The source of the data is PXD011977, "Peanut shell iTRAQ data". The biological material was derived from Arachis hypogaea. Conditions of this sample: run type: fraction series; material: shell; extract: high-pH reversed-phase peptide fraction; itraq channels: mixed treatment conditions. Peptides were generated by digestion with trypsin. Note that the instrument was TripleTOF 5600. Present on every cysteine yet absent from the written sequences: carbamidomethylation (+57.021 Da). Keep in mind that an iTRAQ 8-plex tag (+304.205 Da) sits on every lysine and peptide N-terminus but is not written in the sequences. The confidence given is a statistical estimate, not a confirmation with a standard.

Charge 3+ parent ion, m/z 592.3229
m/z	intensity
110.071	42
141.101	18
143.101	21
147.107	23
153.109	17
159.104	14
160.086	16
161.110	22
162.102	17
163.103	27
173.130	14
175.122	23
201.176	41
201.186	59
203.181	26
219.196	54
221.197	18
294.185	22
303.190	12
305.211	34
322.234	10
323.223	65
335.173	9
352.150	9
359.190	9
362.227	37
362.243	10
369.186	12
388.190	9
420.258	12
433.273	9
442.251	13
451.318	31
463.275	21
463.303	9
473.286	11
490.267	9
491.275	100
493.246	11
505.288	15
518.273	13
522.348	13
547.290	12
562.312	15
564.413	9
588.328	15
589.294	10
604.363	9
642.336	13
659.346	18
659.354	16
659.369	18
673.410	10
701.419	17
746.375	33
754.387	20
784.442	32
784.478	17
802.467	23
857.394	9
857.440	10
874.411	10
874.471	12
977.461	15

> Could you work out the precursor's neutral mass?
With 1.00728 as the proton mass, (m/z − 1.00728) × 3 = 1773.947 Da.

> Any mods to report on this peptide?
The answer is no.

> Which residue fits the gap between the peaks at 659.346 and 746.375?
The match is serine (S): gap 87.029, residue mass 87.032.

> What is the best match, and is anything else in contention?
GEPLTVQSPGTQTR (0.99)

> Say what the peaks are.
* 491.275 = b2
* 362.227 = b1
* 305.211 = cleaved tag
* 746.375 = y7
* 784.442 = b5-H2O
* 175.122 = y1
* 802.467 = b5
* 463.275 = a2
* 659.346 = y6
* 701.419 = b4
* 588.328 = b3
* 857.394 = y8-NH3

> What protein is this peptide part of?
UDP-glucuronate decarboxylase (Ahy_A08g039192, A0A445BVJ9), residues 1058 to 1071 (other genes whose proteins hold it: 1).